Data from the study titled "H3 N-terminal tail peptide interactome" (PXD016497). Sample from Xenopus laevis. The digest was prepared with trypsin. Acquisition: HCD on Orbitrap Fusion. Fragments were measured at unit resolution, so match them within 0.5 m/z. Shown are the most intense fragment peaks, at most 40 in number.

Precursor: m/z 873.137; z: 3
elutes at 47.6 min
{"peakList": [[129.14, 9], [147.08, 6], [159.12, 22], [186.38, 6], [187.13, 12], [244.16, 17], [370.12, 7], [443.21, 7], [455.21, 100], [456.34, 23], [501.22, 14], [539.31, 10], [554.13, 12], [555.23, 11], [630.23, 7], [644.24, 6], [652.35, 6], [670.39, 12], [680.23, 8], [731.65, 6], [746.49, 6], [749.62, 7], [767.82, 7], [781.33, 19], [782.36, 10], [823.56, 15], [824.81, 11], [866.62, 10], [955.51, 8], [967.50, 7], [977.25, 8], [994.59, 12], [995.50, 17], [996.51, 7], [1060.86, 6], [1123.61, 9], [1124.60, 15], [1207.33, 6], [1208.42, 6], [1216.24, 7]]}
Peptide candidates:
1. SVSNLQKPTPSINQENVNLVPGGPK, very likely, 90%
PTMs: none
Elemental formula: C113H189N33O38
Calculated mass: 2616.3871 Da
Cleavages seen: 10 of 24
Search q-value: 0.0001
Measured neutral mass: 2616.389 Da
Stretches of unproven order: S1-V2, S3-L5, K7-T9, P10-Q14, N16-V17, N18-V20, P21-G23
Identified fragments: 455.21 is y5, 456.34 is y5 isotope, 159.12 is a2, 781.33 is y8, 995.50 is y19++, 244.16 is y2, 501.22 is b5, 994.59 is y10, 187.13 is b2, 782.36 is y8 isotope, 129.14 is y1-H2O, 1123.61 is y11, 955.51 is b9, 370.12 is b4-H2O, 1216.24 is y23++, 147.08 is y1, 1207.33 is y23-H2O++